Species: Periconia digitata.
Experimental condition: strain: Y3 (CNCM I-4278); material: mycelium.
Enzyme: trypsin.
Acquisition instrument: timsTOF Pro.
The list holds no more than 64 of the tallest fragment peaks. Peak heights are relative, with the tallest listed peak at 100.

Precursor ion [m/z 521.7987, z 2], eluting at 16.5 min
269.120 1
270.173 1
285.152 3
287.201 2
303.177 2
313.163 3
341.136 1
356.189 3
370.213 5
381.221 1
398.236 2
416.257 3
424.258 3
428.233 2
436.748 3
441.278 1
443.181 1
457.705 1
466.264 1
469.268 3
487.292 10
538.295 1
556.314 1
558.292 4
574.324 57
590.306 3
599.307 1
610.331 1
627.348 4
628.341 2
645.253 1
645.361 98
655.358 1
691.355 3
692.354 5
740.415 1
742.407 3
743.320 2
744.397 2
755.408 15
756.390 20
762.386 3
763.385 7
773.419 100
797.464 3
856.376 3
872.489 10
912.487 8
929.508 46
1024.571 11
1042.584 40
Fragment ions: 285.15 = internal GVQ | 303.18 = y2+ | 356.19 = internal GVQA | 398.24 = b4+ | 416.26 = y3+ | 428.23 = y8-NH3++ | 436.75 = y8++ | 441.28 = a5+ | 469.27 = b5+ | 487.29 = y4+ | 538.30 = b6-H2O+ | 574.32 = y5+ | 627.35 = b7+ | 628.34 = y6-NH3+ | 645.36 = y6+ | 740.42 = b8+ | 755.41 = y7-H2O+ | 756.39 = y7-NH3+ | 773.42 = y7+ | 872.49 = y8+ | 912.49 = y9-NH3+ | 929.51 = y9+ | 1042.58 = parent+
Sequence: LGVQASALQR
Match probability: 99%
Elemental formula: C44H79N15O14; Precursor mass error: -9.8 ppm; Bonds covered: 8 of 9; Protein: Tubulin-specific chaperone A (PDIGIT_LOCUS8440, A0A9W4XNW0); Residues: 7-16; Organism: Periconia digitata; Residues whose order the peaks leave open: Q9-R10